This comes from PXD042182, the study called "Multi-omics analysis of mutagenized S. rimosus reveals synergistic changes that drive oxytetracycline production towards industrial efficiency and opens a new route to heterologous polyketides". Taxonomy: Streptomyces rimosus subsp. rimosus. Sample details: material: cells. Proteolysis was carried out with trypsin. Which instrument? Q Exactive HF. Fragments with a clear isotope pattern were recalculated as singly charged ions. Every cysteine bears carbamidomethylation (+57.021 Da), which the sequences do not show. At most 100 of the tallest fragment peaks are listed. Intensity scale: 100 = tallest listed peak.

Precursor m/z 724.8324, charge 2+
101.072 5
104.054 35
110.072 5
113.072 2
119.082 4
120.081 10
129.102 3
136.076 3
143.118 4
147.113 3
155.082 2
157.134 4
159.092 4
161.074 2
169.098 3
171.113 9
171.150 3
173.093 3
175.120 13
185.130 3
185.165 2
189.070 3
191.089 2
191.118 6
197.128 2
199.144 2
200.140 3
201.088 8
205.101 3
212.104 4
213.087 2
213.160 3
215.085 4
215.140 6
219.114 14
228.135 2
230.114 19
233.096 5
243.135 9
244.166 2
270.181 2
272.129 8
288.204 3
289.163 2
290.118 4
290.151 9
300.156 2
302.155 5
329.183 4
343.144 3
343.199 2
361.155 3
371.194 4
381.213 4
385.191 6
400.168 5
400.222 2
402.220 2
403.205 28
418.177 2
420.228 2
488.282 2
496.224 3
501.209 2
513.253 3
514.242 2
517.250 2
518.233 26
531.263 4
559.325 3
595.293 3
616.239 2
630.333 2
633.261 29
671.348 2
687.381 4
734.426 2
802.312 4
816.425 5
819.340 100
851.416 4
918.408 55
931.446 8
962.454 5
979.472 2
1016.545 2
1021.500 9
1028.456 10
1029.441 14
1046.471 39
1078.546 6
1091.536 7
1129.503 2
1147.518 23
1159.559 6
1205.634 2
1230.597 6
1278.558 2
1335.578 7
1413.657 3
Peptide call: LGMTQVWDDNNR - 99%
Molecular formula: C60H93N19O21S | Theoretical neutral mass: 1447.6514 Da | Matched intensity: 68% | Backbone bonds with an ion: 11 of 11 | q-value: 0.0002 | Observed mass: 1447.650 Da
Identified fragments: y_1 (175.120), y_2 (289.163), y_4 (518.233), y_5 (633.261), y_6 (819.340), y_7 (918.408), y_9 (1147.518), y_10 (1278.558), y_11 (1335.578), b_2 (171.113), b_3 (302.155), b_4 (403.205), b_5 (531.263), b_6 (630.333), b_8 (931.446), b_9 (1046.471), y_4-NH3 (501.209), y_5-NH3 (616.239), y_6-NH3 (802.312), y_9-H2O (1129.503), b_4-H2O (385.191), b_5-H2O (513.253), b_9-H2O (1028.456), b_9-NH3 (1029.441), a_2 (143.118), internal GM-CO (161.074), internal GM (189.070), internal QV-CO (200.140), internal MT-CO (205.101), internal TQ-H2O (212.104), internal MT-H2O (215.085), internal QV (228.135), internal TQ (230.114), internal MT (233.096), internal GMT (290.118), internal TQV (329.183), internal MTQ-H2O (343.144), internal MTQ (361.155), internal GMTQ (418.177), immonium Q (101.072), immonium M (104.054), immonium W (159.092)